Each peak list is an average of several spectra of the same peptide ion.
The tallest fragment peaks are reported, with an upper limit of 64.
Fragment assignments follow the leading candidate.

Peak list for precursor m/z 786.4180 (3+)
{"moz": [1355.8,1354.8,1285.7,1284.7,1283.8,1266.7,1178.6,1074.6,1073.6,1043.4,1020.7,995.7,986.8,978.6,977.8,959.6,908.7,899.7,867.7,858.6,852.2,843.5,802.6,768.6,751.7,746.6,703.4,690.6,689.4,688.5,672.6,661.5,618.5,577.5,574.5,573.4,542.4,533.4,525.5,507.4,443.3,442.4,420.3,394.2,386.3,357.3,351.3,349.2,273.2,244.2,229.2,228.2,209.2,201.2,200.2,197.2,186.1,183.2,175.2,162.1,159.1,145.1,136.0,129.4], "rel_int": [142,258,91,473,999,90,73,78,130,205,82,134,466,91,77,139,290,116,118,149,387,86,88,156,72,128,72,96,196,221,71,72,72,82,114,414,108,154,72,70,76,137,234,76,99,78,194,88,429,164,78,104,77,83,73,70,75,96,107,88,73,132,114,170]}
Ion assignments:
  175.2 y1 +R
  442.4 y4 +GPL
  573.4 y5 +M
  688.5 y6 +D
  394.2 y7^2 +V
  858.6 y8 +A
  959.6 y9 +T
  1073.6 y10 +N
  1283.8 y12 +PI
  1354.8 y13 +A
  746.6 y14^2 +H
  852.2 y16^2 +PN
  908.7 y17^2 +L
  986.8 y19^2 +GV
  1043.4 y20^2 +I
  145.1 b2 +SG
  273.2 b3 +Q
  386.3 b4 +I
  542.4 b6 +GV
  899.7 y17-18^2
  525.5 b6-17
  577.5 b12-18^2
  1266.7 b13-18 or y12-17
  574.5 y5 M+1
  1284.7 y12 M+1
  1355.8 y13 M+1
Peptide candidates:
#1 SGQIGVLPNHAPINTAVDMGPLR - 99%
Mods: none
Chemical formula: C102H169N31O31S
Calculated mass: 2356.2321 Da
Bonds covered: 16 of 22
Taxon: Zea mays
Order not shown by the fragments: S1-G2, G5-V6, P8-N9, P12-I13, G20-L22

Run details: The origin of the sample is Zea mays. Fragmentation | HCD. Fragments were measured at unit resolution, so match them within 0.5 m/z.